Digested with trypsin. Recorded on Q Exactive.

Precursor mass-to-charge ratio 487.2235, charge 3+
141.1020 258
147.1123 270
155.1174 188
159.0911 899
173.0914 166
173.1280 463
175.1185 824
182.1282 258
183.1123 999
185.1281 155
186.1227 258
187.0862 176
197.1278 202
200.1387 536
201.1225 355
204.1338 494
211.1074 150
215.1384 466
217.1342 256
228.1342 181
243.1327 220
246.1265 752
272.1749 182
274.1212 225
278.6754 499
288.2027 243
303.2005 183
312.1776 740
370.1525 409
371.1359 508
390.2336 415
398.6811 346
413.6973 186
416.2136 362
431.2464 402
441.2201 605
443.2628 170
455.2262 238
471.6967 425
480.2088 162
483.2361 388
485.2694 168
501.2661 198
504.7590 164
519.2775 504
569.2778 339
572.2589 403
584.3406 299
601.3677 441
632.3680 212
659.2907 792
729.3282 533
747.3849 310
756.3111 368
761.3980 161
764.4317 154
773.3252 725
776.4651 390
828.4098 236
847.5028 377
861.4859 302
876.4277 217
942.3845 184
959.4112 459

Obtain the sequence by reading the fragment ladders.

With m/z 487.2235 and charge 3+, the precursor has a neutral mass of 1458.649 Da.

Reading the y ions from the C-terminus, with water plus a proton (19.018) as the start:
y1 175.1185: +156.1007 = R
y2 312.1776: +137.0591 = H
y3 441.2201: +129.0425 = E
y4 572.2589: +131.0388 = M
y5 659.2907: +87.0318 = S
y6 773.3252: +114.0345 = N
y7 959.4112: +186.0860 = W
MH+ - last y ion: 500.24 = an unresolved gap

The steps fix (500.24 Da)WNSMEHR, where a mass stands for residues that they leave open.

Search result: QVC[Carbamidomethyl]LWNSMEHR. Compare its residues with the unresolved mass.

QVC[Carbamidomethyl]L weighs 500.242, for the gap of 500.24.
Peptide mass: 1458.650 Da (calculated).

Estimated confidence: almost certain, 99%
Fragment matches: 159.0911 imm W; 175.1185 y1; 200.1387 a2; 211.1074 b2-NH3; 228.1342 b2; 312.1776 y2; 370.1525 b3-H2O; 371.1359 b3-NH3; 441.2201 y3; 471.6967 y7-NH3++; 480.2088 y7++; 483.2361 b4-H2O; 572.2589 y4; 659.2907 y5; 756.3111 y6-NH3; 773.3252 y6; 942.3845 y7-NH3; 959.4112 y7